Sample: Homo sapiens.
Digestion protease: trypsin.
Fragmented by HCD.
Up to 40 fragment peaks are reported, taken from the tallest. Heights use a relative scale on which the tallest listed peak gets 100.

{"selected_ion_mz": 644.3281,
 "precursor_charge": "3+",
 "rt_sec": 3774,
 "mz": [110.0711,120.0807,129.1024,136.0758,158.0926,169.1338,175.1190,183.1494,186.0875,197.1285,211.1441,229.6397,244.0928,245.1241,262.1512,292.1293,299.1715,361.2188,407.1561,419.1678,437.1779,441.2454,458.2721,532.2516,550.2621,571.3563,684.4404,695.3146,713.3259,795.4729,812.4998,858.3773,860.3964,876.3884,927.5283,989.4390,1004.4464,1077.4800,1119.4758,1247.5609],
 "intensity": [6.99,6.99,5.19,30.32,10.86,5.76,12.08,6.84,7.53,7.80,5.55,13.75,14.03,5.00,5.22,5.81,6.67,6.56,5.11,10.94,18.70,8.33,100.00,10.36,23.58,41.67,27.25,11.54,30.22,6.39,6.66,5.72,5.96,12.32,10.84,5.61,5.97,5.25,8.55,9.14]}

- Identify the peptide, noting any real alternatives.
    [+42.0106]-EQHLYYQDQLLPVSR (confident, 99%)

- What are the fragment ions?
  175.12  y1
262.15  y2
361.22  y3
458.27  y4
229.64  y4++
571.36  y5
684.44  y6
812.50  y7
927.53  y8
437.18  b3
550.26  b4
713.33  b5
876.39  b6
1004.45  b7
1119.48  b8
158.09  y1-NH3
245.12  y2-NH3
441.25  y4-NH3
795.47  y7-NH3
419.17  b3-H2O
532.25  b4-H2O
695.31  b5-H2O
858.38  b6-H2O
169.13  int(PV-CO)
183.15  int(LP-CO)
197.13  int(PV)
211.14  int(LP)
244.09  int(QD)
292.13  int(YQ)
407.16  int(YQD)
110.07  imm H
136.08  imm Y

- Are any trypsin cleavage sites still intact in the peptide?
  No.

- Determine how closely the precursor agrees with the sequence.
  Since the calculated m/z is 644.3268, the error works out to +2.1 ppm.

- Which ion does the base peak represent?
  The m/z 458.2721 peak is y4, meaning the last 4 residues (PVSR), charge 1+.

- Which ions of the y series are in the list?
  y1, y2, y3, y4, y5, y6, y7 and y8.